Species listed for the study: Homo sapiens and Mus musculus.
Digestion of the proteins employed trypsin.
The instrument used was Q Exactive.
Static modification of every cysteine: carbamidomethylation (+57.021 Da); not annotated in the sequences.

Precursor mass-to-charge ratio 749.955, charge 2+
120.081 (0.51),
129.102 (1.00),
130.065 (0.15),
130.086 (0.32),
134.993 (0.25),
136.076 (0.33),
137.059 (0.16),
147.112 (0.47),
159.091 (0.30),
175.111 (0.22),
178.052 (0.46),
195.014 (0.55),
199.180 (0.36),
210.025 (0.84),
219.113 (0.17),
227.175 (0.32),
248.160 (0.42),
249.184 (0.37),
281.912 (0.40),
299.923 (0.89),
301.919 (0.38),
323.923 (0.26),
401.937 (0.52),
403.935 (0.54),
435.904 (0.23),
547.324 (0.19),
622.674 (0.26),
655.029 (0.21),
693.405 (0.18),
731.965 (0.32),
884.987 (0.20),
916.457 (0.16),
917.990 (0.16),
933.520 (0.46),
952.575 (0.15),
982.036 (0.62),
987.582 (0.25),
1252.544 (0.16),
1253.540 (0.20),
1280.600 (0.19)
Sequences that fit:
1) LLEGVKQALWLTK	99%
Calculated mass: 1497.8919 Da; Cleavages seen: 6 of 12; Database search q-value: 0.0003; Protein's organism: Homo sapiens; Neutral mass: 1497.895 Da
Explained peaks: 129.102 y1-H2O, 130.086 y1-NH3, 147.112 y1, 159.091 immonium W, 199.180 a2, 227.175 b2, 248.160 y2, 547.324 y4, 693.405 y12++, 952.575 b9, 987.582 y8